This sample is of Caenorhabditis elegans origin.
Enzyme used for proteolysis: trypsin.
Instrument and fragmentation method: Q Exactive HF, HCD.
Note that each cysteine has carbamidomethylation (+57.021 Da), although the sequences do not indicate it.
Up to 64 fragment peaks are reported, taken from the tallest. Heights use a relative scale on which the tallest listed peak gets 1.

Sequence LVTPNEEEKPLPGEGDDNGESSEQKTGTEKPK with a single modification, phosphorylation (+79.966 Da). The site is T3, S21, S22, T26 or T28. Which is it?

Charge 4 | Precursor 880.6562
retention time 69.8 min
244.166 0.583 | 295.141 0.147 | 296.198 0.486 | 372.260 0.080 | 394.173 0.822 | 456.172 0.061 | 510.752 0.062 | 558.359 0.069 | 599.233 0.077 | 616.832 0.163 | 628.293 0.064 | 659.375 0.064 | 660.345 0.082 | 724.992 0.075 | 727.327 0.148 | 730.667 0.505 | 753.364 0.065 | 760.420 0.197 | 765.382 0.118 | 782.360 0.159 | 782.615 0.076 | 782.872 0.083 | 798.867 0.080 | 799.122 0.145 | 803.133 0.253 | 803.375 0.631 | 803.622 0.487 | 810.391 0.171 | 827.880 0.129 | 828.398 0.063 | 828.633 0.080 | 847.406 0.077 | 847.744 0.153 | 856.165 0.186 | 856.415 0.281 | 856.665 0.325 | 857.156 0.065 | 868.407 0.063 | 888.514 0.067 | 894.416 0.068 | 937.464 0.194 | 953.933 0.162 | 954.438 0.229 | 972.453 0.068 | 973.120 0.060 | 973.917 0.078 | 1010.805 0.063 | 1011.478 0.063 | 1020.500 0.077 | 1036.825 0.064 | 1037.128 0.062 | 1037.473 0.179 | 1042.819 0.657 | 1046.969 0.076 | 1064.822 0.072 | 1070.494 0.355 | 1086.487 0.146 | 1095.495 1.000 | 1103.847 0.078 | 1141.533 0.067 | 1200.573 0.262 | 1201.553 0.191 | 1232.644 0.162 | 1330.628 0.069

The peptide is LVT[+79.9663]PNEEEKPLPGEGDDNGESSEQKTGTEKPK; the site is T3. The evidence from b3 at 394.173, y21³⁺ at 730.667 and y29³⁺ at 1042.819 fits T3 and not S21. Judged by b3 at 394.173, y21³⁺ at 730.667 and y29³⁺ at 1042.819, the fit is to T3 and not to S22. T3 fits b3 at 394.173, y21³⁺ at 730.667 and y29³⁺ at 1042.819; the alternative, T26, fails to.

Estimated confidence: 0.99
Assigned peaks: 244.17 [y2], 296.20 [b3-H3PO4], 372.26 [y3], 394.17 [b3], 456.17 [internal-PGEGD], 599.23 [internal-PNEEE], 616.83 [y11²⁺], 659.38 [y6], 660.35 [y12²⁺], 727.33 [internal-PNEEEK], 730.67 [y21³⁺], 760.42 [y7], 765.38 [b7-H3PO4], 782.36 [y29⁴⁺], 782.62 [y29⁴⁺ isotope], 782.87 [y29⁴⁺ 2nd isotope], 798.87 [b14-NH3²⁺], 810.39 [y15²⁺], 856.17 [p-H3PO4⁴⁺], 856.42 [p-H3PO4⁴⁺ isotope], 856.67 [p-H3PO4⁴⁺ 2nd isotope], 888.51 [y8], 894.42 [b8-H3PO4], 953.93 [y18²⁺], 954.44 [y18²⁺ isotope], 972.45 [y27³⁺], 1042.82 [y29³⁺], 1046.97 [y20²⁺], 1086.49 [y21-H2O²⁺], 1095.50 [y21²⁺], 1200.57 [y23²⁺], 1232.64 [y11], 1330.63 [b11]